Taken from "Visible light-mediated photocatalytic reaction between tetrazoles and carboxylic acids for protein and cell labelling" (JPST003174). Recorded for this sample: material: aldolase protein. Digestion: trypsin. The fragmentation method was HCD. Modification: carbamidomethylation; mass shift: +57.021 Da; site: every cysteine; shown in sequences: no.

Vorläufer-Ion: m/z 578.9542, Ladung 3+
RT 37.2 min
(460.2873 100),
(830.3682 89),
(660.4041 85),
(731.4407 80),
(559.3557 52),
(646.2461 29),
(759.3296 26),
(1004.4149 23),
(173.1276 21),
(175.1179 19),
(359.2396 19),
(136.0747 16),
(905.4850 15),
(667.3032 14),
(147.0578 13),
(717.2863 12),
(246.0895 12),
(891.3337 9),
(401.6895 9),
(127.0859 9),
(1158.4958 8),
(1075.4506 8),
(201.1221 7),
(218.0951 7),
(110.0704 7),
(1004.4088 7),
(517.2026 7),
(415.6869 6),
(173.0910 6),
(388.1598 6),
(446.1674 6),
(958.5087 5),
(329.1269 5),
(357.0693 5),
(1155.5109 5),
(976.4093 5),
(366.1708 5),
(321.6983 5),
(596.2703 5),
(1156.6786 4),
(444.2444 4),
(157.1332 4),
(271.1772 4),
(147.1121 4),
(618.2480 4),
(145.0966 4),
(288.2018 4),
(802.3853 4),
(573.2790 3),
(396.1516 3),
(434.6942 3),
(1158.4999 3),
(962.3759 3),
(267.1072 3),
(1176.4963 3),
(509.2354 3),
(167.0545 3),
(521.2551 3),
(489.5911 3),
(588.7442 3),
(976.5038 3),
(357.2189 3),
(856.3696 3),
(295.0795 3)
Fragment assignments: no assignments
Putative peptide: unidentified
Observed mass: 1733.841 Da